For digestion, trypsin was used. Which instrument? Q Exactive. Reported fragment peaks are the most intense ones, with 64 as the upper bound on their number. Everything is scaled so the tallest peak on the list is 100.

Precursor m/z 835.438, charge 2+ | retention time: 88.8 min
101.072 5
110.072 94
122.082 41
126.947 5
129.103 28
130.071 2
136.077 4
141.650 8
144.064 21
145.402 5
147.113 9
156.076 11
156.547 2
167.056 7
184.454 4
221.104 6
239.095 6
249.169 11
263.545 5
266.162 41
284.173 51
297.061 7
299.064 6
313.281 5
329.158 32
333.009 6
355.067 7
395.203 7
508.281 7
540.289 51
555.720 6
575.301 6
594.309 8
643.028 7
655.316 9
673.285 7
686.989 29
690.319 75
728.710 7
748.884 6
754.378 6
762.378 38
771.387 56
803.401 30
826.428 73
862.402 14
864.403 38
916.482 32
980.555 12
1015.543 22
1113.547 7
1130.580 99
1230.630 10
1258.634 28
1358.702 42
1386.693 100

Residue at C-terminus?
K, that is, lysine.

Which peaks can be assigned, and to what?
147.11 → y1
284.17 → y2
540.29 → y5
655.32 → y6
754.38 → y7
980.56 → y9
329.16 → b3
575.30 → b5
690.32 → b6
803.40 → b7
916.48 → b8
1015.54 → b9
508.28 → b9++
1130.58 → b10
594.31 → b11++
1258.63 → b12
1386.69 → b13
762.38 → b14++
129.10 → y1-H2O
266.16 → y2-H2O
395.20 → y3-NH3
748.88 → y14-NH3++
673.29 → b6-NH3
1113.55 → b10-NH3
1358.70 → a13
826.43 → parent-H2O++
101.07 → immonium Q
110.07 → immonium H

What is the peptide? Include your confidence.
RGDFVDILVDGAQHK
Conf.: secure, 99%

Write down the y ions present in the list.
y1, y2, y5, y6, y7 and y9.

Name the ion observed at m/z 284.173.
The signal at m/z 284.173 corresponds to y2, namely the last 2 residues (HK), charge 1+.

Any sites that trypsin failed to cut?
Yes, 1; the enzyme did not cut after R1.

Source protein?
60S ribosomal protein L21 (GSPATT00014625001, A0D9H8), residues 36 to 50; number of other genes with the same peptide: 7.